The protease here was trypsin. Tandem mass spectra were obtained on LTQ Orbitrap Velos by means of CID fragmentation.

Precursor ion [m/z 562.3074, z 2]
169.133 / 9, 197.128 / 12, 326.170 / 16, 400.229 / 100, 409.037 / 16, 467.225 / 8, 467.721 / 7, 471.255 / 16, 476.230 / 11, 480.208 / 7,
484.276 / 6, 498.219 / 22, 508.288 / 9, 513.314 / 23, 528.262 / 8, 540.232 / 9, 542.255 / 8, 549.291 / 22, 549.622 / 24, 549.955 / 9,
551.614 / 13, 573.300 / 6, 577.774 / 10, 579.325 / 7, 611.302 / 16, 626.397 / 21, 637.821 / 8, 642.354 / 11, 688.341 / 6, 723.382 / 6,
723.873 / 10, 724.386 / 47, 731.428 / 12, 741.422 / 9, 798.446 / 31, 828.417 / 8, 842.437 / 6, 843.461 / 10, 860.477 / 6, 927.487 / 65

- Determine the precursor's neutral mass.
  1122.600 Da, i.e. (m/z − 1.00728) × 2.

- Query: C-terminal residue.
  Arginine, symbol R.

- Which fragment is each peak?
  169.133 a2 | 197.128 b2 | 326.170 b3 | 400.229 y4 | 480.208 b5-H2O | 498.219 b5 | 513.314 y5 | 611.302 b6 | 626.397 y6 | 724.386 b7 | 741.422 y7 | 798.446 y8 | 927.487 y9

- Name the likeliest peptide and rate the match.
  PVEGDLIPGAR
Estimated probability: 0.99

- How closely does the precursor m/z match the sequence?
  m/z (calc) = 562.3089; error = -2.7 ppm.

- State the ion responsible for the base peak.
  The signal at m/z 400.229 is annotated y4: the last 4 residues (PGAR), charge 1+.

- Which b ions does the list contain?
  b2, b3, b5, b6 and b7.